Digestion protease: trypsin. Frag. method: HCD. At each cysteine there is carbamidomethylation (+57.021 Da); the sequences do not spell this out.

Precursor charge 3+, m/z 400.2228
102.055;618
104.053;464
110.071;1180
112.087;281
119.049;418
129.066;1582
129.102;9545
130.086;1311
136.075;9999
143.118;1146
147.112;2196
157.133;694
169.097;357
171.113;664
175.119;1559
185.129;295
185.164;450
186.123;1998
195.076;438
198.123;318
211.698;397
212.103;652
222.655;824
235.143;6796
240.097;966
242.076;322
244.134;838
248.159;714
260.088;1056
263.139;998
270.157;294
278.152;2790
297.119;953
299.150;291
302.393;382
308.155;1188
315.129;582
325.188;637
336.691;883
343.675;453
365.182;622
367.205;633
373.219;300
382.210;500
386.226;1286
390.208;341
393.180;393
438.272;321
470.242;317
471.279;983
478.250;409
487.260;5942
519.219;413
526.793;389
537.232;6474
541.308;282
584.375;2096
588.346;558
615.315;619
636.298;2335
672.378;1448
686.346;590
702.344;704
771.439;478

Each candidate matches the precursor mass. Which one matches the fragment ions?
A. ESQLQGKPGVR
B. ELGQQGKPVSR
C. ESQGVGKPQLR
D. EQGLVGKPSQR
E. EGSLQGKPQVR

Candidate D.

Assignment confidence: secure, 99%
Matched peaks: y1 = 175.12 | y3 = 390.21 | y4 = 487.26 | y4(2+) = 244.13 | y6 = 672.38 | y6(2+) = 336.69 | y7 = 771.44 | y7(2+) = 386.23 | y9(2+) = 471.28 | b3 = 315.13 | y10-NH3(2+) = 526.79 | b2-H2O = 240.10 | b3-H2O = 297.12 | a1 = 102.06 | immonium R-NH3 = 112.09